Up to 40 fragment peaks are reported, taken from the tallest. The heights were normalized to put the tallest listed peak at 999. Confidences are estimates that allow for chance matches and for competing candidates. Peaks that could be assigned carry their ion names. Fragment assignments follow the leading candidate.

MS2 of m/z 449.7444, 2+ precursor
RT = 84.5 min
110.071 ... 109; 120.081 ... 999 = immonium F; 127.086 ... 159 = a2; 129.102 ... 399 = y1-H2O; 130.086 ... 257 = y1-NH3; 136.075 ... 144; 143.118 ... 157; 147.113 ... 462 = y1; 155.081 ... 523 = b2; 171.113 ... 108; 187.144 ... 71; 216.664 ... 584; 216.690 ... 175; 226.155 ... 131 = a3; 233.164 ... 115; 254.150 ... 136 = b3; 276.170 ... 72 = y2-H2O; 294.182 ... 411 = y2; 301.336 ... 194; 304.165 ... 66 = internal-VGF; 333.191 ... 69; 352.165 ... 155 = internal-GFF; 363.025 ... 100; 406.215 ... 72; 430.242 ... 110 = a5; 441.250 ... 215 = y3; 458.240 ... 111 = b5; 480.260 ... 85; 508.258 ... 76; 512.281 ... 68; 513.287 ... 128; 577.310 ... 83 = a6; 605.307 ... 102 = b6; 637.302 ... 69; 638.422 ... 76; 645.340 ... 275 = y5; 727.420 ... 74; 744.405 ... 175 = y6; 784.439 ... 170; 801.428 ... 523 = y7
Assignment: PGVGFFFK [99%]
Molecular formula: C47H63N9O9
Share of listed intensity explained: 67%
Bonds covered: 6 of 7
Observed mass: 897.474 Da
Order not fixed by the main ion series: G4-F5

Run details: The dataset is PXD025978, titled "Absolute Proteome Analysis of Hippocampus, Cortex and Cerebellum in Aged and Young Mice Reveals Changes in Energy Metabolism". Sample source (organism): Mus musculus. Recorded for this sample: strain: C57BL/10J; extract: SDS lysate, MED FASP LysC and trypsin digest. Digested with trypsin. Mass spectrometer Q Exactive HF, fragmentation HCD.